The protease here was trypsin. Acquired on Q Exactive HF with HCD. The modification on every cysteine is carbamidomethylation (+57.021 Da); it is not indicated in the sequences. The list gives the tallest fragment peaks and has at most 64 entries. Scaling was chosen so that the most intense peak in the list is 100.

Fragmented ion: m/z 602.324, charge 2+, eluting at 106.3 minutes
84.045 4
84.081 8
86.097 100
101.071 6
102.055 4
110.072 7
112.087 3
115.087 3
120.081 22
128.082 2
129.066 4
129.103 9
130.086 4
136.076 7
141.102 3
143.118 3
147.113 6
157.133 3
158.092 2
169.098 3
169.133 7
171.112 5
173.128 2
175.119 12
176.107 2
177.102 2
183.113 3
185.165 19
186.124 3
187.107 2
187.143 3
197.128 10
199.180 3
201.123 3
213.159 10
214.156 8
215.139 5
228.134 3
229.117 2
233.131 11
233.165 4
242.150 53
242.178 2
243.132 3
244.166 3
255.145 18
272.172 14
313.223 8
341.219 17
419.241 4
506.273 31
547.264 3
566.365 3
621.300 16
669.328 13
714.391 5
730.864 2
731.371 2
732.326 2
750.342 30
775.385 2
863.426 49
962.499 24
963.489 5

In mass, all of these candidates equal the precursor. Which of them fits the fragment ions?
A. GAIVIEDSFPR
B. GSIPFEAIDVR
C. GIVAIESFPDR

Answer: A
Tally of matched b and y ions: 11 for A, 1 for B and 6 for C.

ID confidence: high
Annotated peaks:
84.045	imm(E-18)
86.097	imm(L/I)
101.071	a2
102.055	imm(E)
112.087	imm(R-17)
120.081	imm(F)
129.066	b2
158.092	y1-17
175.119	y1
185.165	internal IV-28
213.159	internal IV
214.156	a3
215.139	internal IE-28
242.150	b3
243.132	internal IE
255.145	y2-17
272.172	y2
313.223	a4
341.219	b4
419.241	y3
506.273	y4
621.300	y5
732.326	y6-18
750.342	y6
863.426	y7
962.499	y8